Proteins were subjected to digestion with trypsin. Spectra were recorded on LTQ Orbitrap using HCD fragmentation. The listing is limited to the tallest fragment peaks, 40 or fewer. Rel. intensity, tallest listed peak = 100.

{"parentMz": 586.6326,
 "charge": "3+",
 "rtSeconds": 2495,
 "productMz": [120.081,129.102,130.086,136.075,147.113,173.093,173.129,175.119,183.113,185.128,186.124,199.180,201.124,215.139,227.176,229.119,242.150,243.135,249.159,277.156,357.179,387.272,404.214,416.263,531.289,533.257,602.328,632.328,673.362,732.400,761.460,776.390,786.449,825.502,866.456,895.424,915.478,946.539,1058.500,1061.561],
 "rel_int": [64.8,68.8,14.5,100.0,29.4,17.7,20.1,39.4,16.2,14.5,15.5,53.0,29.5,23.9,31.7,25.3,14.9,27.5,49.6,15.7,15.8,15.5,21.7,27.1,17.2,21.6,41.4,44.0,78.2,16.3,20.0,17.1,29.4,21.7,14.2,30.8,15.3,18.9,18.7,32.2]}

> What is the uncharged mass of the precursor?
1756.876 Da, from (m/z − 1.00728) × 3.

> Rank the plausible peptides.
TALENENAEIAADLQR, probability 99%

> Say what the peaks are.
b_2 = 173.093; y_1 = 175.119; internal LEN = 357.179; y_3 = 416.263; y_4 = 531.289; y_5 = 602.328; y_6 = 673.362; y_7 = 786.449

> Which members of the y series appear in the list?
y1, y3, y4, y5, y6 and y7.